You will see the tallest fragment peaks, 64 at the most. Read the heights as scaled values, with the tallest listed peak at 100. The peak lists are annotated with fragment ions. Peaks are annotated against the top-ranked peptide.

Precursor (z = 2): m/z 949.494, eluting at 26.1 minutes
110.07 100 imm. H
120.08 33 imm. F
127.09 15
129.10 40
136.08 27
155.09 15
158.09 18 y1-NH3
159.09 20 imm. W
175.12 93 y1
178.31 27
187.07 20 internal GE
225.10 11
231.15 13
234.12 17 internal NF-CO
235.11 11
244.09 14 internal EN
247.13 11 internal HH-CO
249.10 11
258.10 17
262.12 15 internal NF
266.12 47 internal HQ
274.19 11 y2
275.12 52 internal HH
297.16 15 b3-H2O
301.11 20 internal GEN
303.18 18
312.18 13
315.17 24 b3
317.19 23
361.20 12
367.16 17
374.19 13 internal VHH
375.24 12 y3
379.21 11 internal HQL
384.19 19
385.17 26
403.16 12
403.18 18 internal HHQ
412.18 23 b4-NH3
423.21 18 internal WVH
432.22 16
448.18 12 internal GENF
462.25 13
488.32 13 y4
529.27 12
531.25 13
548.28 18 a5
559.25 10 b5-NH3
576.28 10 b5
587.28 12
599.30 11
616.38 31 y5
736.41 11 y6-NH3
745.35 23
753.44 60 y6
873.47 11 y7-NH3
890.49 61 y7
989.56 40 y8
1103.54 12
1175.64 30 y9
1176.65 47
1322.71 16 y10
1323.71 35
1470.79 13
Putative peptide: KGENFFWVHHQLTVR [high]
Theoretical neutral mass: 1896.9747 Da
Explained intensity: 63%
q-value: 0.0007
Species: Scylla paramamosain

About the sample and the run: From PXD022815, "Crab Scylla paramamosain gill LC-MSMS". Biological source: Scylla paramamosain. Protein digestion was performed with trypsin. Instrument: Orbitrap Fusion Lumos; fragmentation: HCD.